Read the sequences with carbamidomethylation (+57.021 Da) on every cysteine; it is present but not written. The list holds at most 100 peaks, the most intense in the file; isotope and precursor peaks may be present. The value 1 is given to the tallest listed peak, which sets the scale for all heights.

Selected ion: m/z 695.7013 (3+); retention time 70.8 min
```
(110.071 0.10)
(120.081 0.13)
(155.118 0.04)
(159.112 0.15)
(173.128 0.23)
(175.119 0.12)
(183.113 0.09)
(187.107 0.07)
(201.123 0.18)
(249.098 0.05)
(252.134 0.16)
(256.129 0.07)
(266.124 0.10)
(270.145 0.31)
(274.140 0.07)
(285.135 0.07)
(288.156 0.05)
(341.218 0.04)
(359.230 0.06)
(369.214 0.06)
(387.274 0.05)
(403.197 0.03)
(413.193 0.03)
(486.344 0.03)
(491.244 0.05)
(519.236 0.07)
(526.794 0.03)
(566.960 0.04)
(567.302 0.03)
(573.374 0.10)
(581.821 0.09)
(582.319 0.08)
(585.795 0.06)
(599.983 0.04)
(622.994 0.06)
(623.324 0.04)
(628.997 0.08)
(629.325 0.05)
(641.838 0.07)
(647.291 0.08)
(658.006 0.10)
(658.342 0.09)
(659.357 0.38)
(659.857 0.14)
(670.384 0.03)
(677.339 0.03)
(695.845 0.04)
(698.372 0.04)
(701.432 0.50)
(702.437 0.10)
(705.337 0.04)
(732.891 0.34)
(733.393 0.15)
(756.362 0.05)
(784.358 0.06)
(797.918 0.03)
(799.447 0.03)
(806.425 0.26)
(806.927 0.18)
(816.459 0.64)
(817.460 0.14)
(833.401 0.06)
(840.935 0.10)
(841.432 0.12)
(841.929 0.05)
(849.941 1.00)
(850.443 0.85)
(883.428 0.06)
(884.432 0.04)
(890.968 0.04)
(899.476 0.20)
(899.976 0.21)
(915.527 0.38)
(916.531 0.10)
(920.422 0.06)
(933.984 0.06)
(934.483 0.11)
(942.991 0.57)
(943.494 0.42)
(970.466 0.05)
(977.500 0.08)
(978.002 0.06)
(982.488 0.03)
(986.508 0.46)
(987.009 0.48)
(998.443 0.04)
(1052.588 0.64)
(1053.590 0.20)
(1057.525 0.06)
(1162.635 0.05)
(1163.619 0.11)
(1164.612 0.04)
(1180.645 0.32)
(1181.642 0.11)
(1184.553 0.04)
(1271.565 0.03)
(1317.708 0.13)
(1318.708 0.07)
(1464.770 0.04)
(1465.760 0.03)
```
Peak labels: y1 = 175.12 | y3 = 387.27 | y4 = 486.34 | y5 = 573.37 | y7 = 701.43 | y8 = 816.46 | y9 = 915.53 | y10 = 1052.59 | y10²⁺ = 526.79 | y11 = 1180.65 | y12 = 1317.71 | y12²⁺ = 659.36 | y13 = 1464.77 | y13²⁺ = 732.89 | y14²⁺ = 806.43 | y15²⁺ = 849.94 | y16²⁺ = 899.48 | y16³⁺ = 599.98 | y17²⁺ = 942.99 | y17³⁺ = 629.00 | y18²⁺ = 986.51 | y18³⁺ = 658.01 | b2 = 201.12 | b3 = 288.16 | b10²⁺ = 585.80 | y11-H2O = 1162.64 | y11-NH3 = 1163.62 | y11-H2O²⁺ = 581.82 | y14-NH3²⁺ = 797.92 | y15-H2O²⁺ = 840.94 | y15-NH3²⁺ = 841.43 | y16-NH3²⁺ = 890.97 | y17-H2O²⁺ = 933.98 | y17-NH3²⁺ = 934.48 | y18-H2O²⁺ = 977.50 | b2-H2O = 183.11 | b3-H2O = 270.15 | b4-H2O = 369.21 | a2 = 173.13 | internal SV-CO = 159.11 | internal SV = 187.11 | internal SSV-H2O = 256.13 | internal HQ = 266.12 | internal SSV = 274.14 | internal FH = 285.14 | internal FHQ = 413.19 | internal SFFH = 519.24 | immonium H = 110.07 | immonium F = 120.08 | y11-H2O²⁺ 13C = 582.32 | y18³⁺ 13C = 658.34 | y12²⁺ 13C = 659.86 | y7 13C = 702.44 | y13²⁺ 13C = 733.39 | y14²⁺ 13C = 806.93 | y8 13C = 817.46 | y15-NH3²⁺ 13C = 841.93 | y15²⁺ 13C = 850.44 | y16²⁺ 13C = 899.98 | y9 13C = 916.53 | y17²⁺ 13C = 943.49 | y18-H2O²⁺ 13C = 978.00 | y18²⁺ 13C = 987.01 | y10 13C = 1053.59 | y11 13C = 1181.64 | y12 13C = 1318.71
Peptide candidates: {"LSSVSFFHQHVDGASVLVR": 0.99}
Modified residues: none | Molecular formula: C94H145N27O27 | Mass error: +0.8 ppm | Bonds covered: 16 of 18 | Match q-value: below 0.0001 | Measured neutral mass: 2084.082 Da | Order not shown by the fragments: G13-A14, L17-V18

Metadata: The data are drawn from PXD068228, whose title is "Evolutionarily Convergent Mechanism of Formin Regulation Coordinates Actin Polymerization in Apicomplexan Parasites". Material from Toxoplasma gondii ME49 was analysed. Peptides were generated by digestion with trypsin. Instrument: Orbitrap Eclipse.